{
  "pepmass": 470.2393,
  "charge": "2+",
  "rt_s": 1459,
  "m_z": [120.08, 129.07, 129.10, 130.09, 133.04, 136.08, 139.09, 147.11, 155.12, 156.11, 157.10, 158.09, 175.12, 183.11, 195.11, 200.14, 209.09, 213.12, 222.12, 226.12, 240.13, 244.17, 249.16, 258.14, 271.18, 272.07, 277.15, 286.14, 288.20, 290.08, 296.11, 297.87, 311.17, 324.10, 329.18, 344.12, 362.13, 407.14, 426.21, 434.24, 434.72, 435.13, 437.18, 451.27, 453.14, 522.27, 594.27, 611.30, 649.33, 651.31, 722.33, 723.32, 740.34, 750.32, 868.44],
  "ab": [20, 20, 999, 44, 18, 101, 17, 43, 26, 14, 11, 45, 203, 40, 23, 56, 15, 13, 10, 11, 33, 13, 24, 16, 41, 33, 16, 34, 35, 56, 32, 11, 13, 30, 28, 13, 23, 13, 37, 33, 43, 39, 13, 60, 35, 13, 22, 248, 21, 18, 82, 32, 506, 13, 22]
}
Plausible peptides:
1. AKEC(cam)YLR (99%)
Modified residues: carbamidomethylation on C4; Chemical formula: C40H66N12O12S; Theoretical neutral mass: 938.4644 Da; Mass error: -0.4 ppm; Bonds covered: 6 of 6; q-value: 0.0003; From protein: TPR domain protein (TDE_1102, Q73NQ0); Residues: 272-278; Species: Treponema denticola; Neutral mass: 938.464 Da; Order taken from the database: none
Annotation: imm C(cam) 133.04, imm Y 136.08, y1-NH3 158.09, y1 175.12, b2-NH3 183.11, b2 200.14, internal KE-H2O 240.13, internal YL-CO 249.16, internal KE 258.14, y2-NH3 271.18, internal EC(cam)-H2O 272.07, internal YL 277.15, y2 288.20, internal EC(cam) 290.08, internal C(cam)Y-CO 296.11, b3-H2O 311.17, internal C(cam)Y 324.10, b3 329.18, y6-NH3 2+ 426.21, y3-NH3 434.24, y6 2+ 434.72, internal EC(cam)Y-H2O 435.13, internal C(cam)YL 437.18, y3 451.27, internal EC(cam)Y 453.14, y4-NH3 594.27, y4 611.30, y5-H2O 722.33, y5-NH3 723.32, y5 740.34, y6 868.44

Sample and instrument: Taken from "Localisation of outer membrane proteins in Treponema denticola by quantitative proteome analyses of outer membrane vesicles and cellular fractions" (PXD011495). The biological material was derived from Treponema denticola ATCC 35405. Proteins were subjected to digestion with trypsin. MS instrument: Q Exactive | fragmentation: HCD.